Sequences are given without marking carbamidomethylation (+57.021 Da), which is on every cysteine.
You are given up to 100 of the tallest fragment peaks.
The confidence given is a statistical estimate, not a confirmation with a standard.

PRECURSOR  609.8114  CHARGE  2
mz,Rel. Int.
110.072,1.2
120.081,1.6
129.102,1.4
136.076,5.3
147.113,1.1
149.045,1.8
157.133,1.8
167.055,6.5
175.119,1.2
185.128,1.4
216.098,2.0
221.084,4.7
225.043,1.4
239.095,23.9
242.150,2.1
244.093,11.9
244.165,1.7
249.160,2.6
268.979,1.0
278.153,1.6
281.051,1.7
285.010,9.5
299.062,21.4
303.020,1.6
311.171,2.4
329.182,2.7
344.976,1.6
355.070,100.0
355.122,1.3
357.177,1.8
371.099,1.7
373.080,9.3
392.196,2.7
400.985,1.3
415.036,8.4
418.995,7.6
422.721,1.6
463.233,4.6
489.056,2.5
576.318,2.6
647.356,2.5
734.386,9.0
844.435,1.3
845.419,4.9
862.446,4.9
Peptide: GDALQSAIANMK (very strong, 99%)
Precursor mass error: +0.7 ppm
Intensity explained: 20%
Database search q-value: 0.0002
Source protein: UV excision repair protein RAD23 (A0A0F7SH83)
Protein's organism: Phaffia rhodozyma
Matched peaks:
m/z 129.102: y1-H2O
m/z 147.113: y1
m/z 216.098: a3
m/z 244.093: b3
m/z 278.153: y2
m/z 329.182: a4
m/z 357.177: b4
m/z 392.196: y3
m/z 422.721: y8-H2O++
m/z 463.233: y4
m/z 576.318: y5
m/z 647.356: y6
m/z 734.386: y7
m/z 844.435: y8-H2O
m/z 845.419: y8-NH3
m/z 862.446: y8

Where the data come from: Origin (species): Phaffia rhodozyma. Sample conditions: strain: CBS 6938; genotype: wild type; material: cells; time: 12 h culture; extract: K-ε-GG ubiquitin remnant peptide enrichment. Digestion: trypsin. Acquisition details: instrument Q Exactive HF-X, fragmentation HCD.